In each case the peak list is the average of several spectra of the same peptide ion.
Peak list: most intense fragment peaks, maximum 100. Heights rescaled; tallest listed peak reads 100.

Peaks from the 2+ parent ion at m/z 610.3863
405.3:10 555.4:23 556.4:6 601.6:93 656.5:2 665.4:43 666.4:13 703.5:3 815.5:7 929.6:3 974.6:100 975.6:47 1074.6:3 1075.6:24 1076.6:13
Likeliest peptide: (+144.10)-TPLVFLNK(+144.10) (prob. 99%)
PTMs: an iTRAQ 4-plex tag on the N-terminus and an iTRAQ 4-plex tag on K8
Chemical formula: C53[13C]6H98N12[15N]2O13
Share of listed intensity explained: 88%
Protein match: Bifunctional L-3-cyanoalanine synthase/cysteine synthase C1, mitochondrial (CYSC1, Q9S757)
Position in protein: 60-67
Species: Arabidopsis thaliana
Fragment matches: {"y7": 974.6, "precursor-H2O^2+": 601.6, "y7 M+1": 975.6, "y4": 665.4, "b4": 555.4, "y4 M+1": 666.4, "y2": 405.3, "b6": 815.5, "b4 M+1": 556.4, "b7": 929.6}

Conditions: The analysed material came from Arabidopsis thaliana. Acquired with CID fragmentation. Fragments were measured at unit resolution, so match them within 0.5 m/z.